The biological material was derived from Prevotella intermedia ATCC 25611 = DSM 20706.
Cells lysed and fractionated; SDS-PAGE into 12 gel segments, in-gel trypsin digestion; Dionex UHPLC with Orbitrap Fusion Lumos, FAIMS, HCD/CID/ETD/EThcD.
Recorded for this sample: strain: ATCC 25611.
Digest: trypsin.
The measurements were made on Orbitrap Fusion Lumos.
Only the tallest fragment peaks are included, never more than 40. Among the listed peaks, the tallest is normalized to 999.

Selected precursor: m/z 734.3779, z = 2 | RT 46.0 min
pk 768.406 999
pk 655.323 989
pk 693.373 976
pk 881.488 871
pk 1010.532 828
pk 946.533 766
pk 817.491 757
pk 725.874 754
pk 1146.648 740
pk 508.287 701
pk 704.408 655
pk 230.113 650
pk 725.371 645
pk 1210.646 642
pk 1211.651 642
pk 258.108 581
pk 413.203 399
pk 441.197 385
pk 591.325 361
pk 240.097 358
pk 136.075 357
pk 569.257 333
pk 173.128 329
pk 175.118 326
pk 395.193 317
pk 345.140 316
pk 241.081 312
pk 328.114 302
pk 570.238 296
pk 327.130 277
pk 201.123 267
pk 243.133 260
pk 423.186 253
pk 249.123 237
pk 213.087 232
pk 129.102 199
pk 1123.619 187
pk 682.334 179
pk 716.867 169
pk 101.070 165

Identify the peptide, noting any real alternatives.
QESLELIM(+15.99)GYIR, probability 99%

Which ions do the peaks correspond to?
175.118 = y1, 508.287 = y4, 655.323 = y5, 768.406 = y6, 881.488 = y7, 1010.532 = y8, 1123.619 = y9, 1210.646 = y10, 258.108 = b2, 345.140 = b3, 591.325 = y5-CH4SO, 704.408 = y6-CH4SO, 817.491 = y7-CH4SO, 946.533 = y8-CH4SO, 1146.648 = y10-CH4SO, 240.097 = b2-H2O, 241.081 = b2-NH3, 327.130 = b3-H2O, 328.114 = b3-NH3, 441.197 = b4-NH3, 569.257 = b5-H2O, 570.238 = b5-NH3, 682.334 = b6-H2O, 101.070 = a1, 230.113 = a2, 725.371 = parent-H2O^2, 173.128 = internal SL-CO, 201.123 = internal SL, 243.133 = internal LE, 136.075 = imm Y, 725.874 = parent-H2O^2+i, 1211.651 = y10+i